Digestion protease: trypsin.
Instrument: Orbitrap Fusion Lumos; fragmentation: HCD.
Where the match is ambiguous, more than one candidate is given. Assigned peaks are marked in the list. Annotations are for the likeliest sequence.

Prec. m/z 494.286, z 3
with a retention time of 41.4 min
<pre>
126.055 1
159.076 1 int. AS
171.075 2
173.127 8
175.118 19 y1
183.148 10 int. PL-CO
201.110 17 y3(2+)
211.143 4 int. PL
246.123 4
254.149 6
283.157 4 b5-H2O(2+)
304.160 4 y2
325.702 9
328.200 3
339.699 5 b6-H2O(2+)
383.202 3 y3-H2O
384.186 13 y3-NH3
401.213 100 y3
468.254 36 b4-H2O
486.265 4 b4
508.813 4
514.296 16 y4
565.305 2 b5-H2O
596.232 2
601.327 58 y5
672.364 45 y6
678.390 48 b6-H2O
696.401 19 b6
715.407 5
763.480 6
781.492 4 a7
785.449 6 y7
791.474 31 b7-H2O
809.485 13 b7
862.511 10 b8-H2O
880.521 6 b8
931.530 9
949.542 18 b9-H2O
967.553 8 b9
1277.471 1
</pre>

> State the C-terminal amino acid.
R = arginine.

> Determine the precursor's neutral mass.
1479.836 Da, where the mass equals 3 times (m/z − 1.00728).

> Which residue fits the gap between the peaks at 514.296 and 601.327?
Gap 87.031: serine (S), residue mass 87.032.

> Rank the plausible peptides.
ESLRPLLASLPER (very high)

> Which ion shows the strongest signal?
Peak at m/z 401.213, assigned y3: the last 3 residues (PER), charge 1+.

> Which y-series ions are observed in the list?
y1, y2, y3, y4, y5, y6 and y7.

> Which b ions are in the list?
b4, b6, b7, b8 and b9.